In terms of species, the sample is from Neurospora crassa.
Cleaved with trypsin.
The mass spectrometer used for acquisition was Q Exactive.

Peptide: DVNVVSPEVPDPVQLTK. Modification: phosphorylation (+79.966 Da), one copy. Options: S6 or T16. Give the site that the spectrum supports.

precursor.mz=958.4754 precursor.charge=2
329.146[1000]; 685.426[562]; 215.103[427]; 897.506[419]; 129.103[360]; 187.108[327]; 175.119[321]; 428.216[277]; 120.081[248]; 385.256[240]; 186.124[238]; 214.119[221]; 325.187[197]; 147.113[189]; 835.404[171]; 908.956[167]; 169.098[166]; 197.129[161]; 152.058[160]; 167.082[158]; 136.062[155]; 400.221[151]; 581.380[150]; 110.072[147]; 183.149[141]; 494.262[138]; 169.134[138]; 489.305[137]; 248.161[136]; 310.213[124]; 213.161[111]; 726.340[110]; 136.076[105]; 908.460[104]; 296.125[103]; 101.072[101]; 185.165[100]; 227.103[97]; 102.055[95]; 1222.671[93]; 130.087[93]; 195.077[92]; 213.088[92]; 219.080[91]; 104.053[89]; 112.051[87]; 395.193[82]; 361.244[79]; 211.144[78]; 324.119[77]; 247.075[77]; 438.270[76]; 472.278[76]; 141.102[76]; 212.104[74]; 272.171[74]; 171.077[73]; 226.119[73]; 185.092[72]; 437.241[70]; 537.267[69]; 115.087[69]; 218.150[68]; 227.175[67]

The modification lies on S6, hence DVNVVS[+79.9663]PEVPDPVQLTK. Localization to S6 is in line with y4+ at 489.305, y6+ at 685.426 and y8+ at 897.506; localization to T16 is not.

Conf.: near certain, 99%
Peaks accounted for: b3+ (329.146) | y6+ (685.426) | b2+ (215.103) | y8+ (897.506) | y1-H2O+ (129.103) | a2+ (187.108) | b4+ (428.216) | PVQ internal (325.187) | y1+ (147.113) | a4+ (400.221) | y4+ (489.305) | y2+ (248.161) | Q immonium (101.072) | E immonium (102.055) | y11+ (1222.671) | y1-NH3+ (130.087) | y3+ (361.244) | PVQL internal (438.270) | y4-NH3+ (472.278) | PDPVQ internal (537.267)